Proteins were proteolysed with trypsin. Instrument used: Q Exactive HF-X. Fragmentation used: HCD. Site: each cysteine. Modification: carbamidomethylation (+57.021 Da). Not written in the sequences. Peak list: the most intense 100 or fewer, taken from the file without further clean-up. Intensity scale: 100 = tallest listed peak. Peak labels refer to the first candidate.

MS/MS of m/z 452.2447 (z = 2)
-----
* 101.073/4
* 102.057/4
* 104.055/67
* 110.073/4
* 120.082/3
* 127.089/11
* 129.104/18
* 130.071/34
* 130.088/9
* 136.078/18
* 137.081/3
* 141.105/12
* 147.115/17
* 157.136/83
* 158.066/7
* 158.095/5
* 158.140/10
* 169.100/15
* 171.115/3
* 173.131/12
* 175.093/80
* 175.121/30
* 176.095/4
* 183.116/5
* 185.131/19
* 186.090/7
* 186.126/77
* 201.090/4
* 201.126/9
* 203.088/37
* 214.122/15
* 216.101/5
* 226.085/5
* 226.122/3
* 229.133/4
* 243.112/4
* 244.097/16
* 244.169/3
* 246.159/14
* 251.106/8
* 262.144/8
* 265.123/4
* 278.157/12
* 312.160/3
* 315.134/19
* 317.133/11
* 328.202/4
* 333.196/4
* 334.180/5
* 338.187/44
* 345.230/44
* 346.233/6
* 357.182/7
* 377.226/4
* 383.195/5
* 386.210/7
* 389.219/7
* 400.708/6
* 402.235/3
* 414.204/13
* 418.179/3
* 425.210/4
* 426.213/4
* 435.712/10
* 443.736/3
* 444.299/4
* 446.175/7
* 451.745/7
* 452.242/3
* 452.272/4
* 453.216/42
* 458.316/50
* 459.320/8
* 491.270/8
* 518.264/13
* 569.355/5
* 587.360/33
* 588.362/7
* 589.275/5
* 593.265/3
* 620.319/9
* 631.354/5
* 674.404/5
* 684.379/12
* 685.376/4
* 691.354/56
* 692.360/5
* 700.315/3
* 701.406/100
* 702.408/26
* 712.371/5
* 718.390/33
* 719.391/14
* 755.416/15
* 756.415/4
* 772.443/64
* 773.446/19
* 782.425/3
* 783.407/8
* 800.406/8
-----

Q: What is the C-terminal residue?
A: R = arginine.

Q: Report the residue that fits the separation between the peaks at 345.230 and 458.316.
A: With a residue mass of 113.084, leucine or isoleucine (L/I) matches the gap of 113.086.

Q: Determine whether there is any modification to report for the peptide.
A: No reportable modification.

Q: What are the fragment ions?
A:
- y_6+, 701.406
- a_2+, 175.093
- imm. M, 104.055
- y_7+, 772.443
- y_4+, 458.316
- y_3+, 345.230
- b_2+, 203.088
- y_5+, 587.360
- y_1+, 175.121
- y_6+ iso1, 702.408
- y_7+ iso1, 773.446
- int ANE, 315.134
- int NE, 244.097
- y_7-NH3+, 755.416
- y_2+, 246.159
- y_6-NH3+, 684.379
- b_3+, 317.133
- y_4+ iso1, 459.320
- int NEI, 357.182
- y_5+ iso1, 588.362
- int AN, 186.090
- b_4+, 446.175
- y_3+ iso1, 346.233
- int NE-CO, 216.101
- y_5-H2O+, 569.355
- int NE-H2O, 226.085
- y_1-NH3+, 158.095
- y_7-NH3+ iso1, 756.415
- a_2+ iso1, 176.095
- y_2-NH3+, 229.133
- y_3-NH3+, 328.202
- imm. E, 102.057
- y_6-NH3+ iso1, 685.376
- a_4+, 418.179
- int VA, 171.115
- precursor-NH3++, 443.736

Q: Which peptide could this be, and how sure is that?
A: MANEIVAR, probability 99%

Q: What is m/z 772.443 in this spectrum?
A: At m/z 772.443 the ion is y_7+, which denotes the last 7 residues (ANEIVAR), charge 1+.